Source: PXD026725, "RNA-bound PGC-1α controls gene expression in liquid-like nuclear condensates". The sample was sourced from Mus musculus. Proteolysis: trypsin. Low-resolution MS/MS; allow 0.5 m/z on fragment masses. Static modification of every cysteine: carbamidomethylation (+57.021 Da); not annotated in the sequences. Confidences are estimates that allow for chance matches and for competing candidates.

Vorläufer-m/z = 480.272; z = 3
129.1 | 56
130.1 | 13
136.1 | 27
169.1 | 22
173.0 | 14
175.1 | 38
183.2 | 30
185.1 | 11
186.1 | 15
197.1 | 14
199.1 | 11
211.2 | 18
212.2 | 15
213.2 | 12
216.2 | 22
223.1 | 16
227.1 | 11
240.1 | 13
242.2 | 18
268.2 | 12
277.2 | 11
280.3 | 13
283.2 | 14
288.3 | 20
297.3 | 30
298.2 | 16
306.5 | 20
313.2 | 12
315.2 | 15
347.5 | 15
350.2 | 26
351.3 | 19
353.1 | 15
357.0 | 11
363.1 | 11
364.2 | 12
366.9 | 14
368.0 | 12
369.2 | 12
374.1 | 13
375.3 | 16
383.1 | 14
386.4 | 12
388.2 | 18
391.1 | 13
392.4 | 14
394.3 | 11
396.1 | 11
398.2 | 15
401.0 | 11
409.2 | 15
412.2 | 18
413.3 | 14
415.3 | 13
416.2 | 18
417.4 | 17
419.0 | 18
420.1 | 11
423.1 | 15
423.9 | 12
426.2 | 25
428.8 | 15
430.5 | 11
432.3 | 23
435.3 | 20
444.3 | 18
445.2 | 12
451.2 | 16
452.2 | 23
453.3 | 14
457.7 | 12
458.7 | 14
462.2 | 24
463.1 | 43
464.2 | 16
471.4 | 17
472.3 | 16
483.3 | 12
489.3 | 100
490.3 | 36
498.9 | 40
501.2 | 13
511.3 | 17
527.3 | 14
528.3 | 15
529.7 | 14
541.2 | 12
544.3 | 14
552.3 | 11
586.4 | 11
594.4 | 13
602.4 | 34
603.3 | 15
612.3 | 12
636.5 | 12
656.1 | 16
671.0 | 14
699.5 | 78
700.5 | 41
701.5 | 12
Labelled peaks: y1 = 175.1; b2 = 186.1; y2 = 288.3; b3 = 315.2; y3 = 375.3; y4 = 432.3; y5 = 489.3; y5 isotope = 490.3; b5 = 511.3; b6-H2O = 594.4; y6 = 602.4; y6 isotope = 603.3; b6 = 612.3; y7 = 699.5; y7 isotope = 700.5
ID: GKEPVTQPLGGSIR [0.99]
Modified residues: none | Calculated monoisotopic mass: 1437.7940 Da | Bond coverage: 11 of 13 | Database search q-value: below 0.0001 | From protein: Microtubule-associated serine/threonine-protein kinase 4 (Mast4, Q811L6) | Protein positions: 2229-2242 | Species: Mus musculus | Observed mass: 1437.794 Da | Order not shown by the fragments: G1-K2, P4-V5